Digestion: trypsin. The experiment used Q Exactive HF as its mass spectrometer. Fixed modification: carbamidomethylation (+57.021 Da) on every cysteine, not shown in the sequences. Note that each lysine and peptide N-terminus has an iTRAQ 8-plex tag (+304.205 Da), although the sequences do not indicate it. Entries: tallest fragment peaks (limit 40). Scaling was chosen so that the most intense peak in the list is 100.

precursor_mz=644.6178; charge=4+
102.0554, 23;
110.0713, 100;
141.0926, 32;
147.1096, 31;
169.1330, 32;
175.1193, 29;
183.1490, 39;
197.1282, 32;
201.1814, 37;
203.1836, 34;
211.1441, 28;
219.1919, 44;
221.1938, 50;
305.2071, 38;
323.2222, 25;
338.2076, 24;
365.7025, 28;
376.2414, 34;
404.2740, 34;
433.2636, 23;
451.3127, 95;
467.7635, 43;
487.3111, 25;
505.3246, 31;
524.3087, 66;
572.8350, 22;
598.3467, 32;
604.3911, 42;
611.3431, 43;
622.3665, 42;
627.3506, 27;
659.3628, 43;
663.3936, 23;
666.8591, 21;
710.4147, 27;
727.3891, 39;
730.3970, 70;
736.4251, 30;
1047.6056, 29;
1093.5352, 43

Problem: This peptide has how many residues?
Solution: Peptide length = 18 residues.

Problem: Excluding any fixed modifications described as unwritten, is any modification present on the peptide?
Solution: Modifications to report: none.

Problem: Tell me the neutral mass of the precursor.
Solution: 2574.442 Da, from (m/z − 1.00728) × 4.

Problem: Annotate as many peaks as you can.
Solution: {"imm. E": 102.0554, "imm. H": 110.0713, "b3(2+)": 338.2076, "y1": 451.3127, "b6(2+)": 467.7635, "b7(2+)": 524.3087, "b8(2+)": 572.8350, "y2": 611.3431, "b9(2+)": 622.3665, "b10-NH3(2+)": 663.3936, "y9(2+)": 666.8591, "y3": 710.4147, "b11(2+)": 736.4251, "b7": 1047.6056}

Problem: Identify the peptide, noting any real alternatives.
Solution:
#1 RVDTGTLPVVEIGSHVCK [98%]

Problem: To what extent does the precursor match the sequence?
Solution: Theory gives m/z 644.6176; the error is then +0.3 ppm.

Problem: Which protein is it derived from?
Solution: Uncharacterized protein (C7M84_009146, A0A3R7M492), residues 161 to 178.

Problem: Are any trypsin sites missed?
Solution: Yes, 1; the enzyme did not cut after R1.

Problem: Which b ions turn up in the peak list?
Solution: b3, b6, b7, b8, b9 and b11.